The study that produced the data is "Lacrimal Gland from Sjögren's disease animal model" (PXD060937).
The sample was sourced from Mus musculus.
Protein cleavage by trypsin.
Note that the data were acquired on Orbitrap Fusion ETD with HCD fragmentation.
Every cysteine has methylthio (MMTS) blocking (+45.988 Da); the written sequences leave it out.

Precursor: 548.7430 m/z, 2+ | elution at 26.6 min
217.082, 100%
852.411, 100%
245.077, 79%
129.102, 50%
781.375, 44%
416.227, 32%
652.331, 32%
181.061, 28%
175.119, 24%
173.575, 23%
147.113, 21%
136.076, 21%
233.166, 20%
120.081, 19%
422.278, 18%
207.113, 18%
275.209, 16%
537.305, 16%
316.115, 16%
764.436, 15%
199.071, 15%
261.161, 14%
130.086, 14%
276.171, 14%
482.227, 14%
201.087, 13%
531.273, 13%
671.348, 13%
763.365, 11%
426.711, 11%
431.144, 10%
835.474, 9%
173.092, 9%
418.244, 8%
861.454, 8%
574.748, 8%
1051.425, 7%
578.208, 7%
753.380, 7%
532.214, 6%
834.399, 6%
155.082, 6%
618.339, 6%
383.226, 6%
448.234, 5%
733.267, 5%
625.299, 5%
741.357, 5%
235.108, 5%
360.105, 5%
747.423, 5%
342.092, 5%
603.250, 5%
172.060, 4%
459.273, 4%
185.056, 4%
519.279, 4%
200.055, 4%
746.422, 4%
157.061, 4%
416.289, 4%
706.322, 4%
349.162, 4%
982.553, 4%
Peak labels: 147.113 y1 +K, 275.209 y2 +K, 422.278 y3 +F, 537.305 y4 +D, 652.331 y5 +D, 781.375 y6 +E, 852.411 y7 +A, 426.711 y7^2, 245.077 b2 +DE, 316.115 b3 +A, 129.102 y1-H2O, 130.086 y1-NH3, 763.365 y6-H2O, 834.399 y7-H2O, 482.227 y8-H2O^2, 217.082 a2, 173.092 EA-CO internal, 201.087 EA internal, 276.171 FK internal, 342.092 EDD-H2O internal, 360.105 EDD internal, 431.144 AEDD internal, 120.081 F immonium
Candidate peptides:
1. DEAEDDFKK (confidence 99%)
PTMs: none; Formula: C46H69N11O20; Precursor error: -0.5 ppm; Backbone bonds with an ion: 7 of 8; From protein: DnaJ homolog subfamily C member 3 (Dnajc3, Q91YW3); Position in protein: 122-130; Organism: Mus musculus; Precursor neutral mass: 1095.471 Da; Specificity: one end was not made by the enzyme; Residues the ladder does not order: D1-E2